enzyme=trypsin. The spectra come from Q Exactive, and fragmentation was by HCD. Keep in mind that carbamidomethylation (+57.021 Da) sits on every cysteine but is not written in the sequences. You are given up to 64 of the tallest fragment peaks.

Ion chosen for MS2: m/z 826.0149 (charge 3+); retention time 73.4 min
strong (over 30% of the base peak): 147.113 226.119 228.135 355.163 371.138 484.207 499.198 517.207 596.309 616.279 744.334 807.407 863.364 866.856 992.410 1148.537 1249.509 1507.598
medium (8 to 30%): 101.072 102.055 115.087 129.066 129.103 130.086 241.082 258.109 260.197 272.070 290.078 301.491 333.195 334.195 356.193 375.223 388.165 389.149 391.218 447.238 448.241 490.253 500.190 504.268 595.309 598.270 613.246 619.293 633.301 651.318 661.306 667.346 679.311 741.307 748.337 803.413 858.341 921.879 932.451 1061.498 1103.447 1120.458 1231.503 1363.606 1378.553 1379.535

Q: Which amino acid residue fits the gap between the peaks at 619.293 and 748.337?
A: The step is 129.044; glutamate (E) has residue mass 129.043 and matches it.

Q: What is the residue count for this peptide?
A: Number of residues: 20.

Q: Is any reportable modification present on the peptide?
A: Nope.

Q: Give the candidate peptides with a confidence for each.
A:
- ECVQVQPQEEEQEDEEDDIK (high, 99%)

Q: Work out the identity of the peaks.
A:
- y_14++, 866.856
- internal QP, 226.119
- b_5+, 616.279
- y_7+, 863.364
- b_4+, 517.207
- y_8+, 992.410
- b_4-H2O+, 499.198
- b_6+, 744.334
- b_3-H2O+, 371.138
- y_1+, 147.113
- internal VQ, 228.135
- internal PQE, 355.163
- y_10+, 1249.509
- internal PQEE, 484.207
- y_12+, 1507.598
- y_3+, 375.223
- b_2+, 290.078
- b_5-H2O+, 598.270
- immonium Q, 101.072
- y_2+, 260.197
- y_9+, 1120.458
- b_2-H2O+, 272.070
- b_3+, 389.149
- y_11+, 1378.553
- y_14-NH3++, 858.341
- y_15-H2O++, 921.879
- y_9-NH3+, 1103.447
- y_5+, 619.293
- internal QE, 258.109
- internal PQEEE, 613.246
- y_4+, 490.253
- internal CVQ, 388.165
- internal PQEEEQ, 741.307
- y_1-NH3+, 130.086
- y_6+, 748.337
- a_1+, 102.055
- y_1-H2O+, 129.103
- y_10-H2O+, 1231.503
- internal QVQ, 356.193

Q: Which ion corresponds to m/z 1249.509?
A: m/z 1249.509 is assigned as y_10+, that is, the last 10 residues (EQEDEEDDIK), charge 1+.

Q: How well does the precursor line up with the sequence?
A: The calculated m/z comes out at 826.0150, for an error of -0.1 ppm.

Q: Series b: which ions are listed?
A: b2, b3, b4, b5 and b6.